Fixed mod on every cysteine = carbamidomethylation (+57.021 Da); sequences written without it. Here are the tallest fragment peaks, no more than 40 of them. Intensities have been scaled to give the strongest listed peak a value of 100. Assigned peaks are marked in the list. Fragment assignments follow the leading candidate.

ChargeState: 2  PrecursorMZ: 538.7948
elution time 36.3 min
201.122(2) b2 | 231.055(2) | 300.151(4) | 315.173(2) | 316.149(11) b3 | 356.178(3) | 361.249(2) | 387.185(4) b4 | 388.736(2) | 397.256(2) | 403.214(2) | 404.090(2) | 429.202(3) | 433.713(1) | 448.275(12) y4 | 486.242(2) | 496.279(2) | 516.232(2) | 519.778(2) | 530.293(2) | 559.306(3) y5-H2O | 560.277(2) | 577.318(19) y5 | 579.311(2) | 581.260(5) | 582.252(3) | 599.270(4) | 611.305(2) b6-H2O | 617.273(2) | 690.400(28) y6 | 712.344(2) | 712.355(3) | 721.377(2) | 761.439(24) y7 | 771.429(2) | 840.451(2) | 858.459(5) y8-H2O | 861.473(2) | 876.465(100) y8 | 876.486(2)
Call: SIDAIESTIK (0.99)
PTMs: none; Formula: C46H81N11O18; Share of listed intensity explained: 77%; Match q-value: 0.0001; Source protein: Tetratricopeptide repeat protein (NEF87_004034, A0ABY6HYW2); Taxon: Candidatus Lokiarchaeum; Measured neutral mass: 1075.575 Da; Order not fixed by the main ion series: S1-I2, S7-K10

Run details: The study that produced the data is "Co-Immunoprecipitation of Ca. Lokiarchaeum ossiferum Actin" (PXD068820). Sampled organism(s): Candidatus Lokiarchaeum ossiferum. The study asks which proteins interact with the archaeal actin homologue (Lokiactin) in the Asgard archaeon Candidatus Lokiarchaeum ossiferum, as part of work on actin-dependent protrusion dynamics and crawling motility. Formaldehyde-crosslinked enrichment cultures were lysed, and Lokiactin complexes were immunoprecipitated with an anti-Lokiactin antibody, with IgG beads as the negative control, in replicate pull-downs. Sample details: material: formaldehyde-crosslinked cell lysate; treatment: anti-Lokiactin antibody pull-down; extract: immunoprecipitation, on-bead digest. The proteins underwent trypsin digestion. The peptides were measured on timsTOF HT.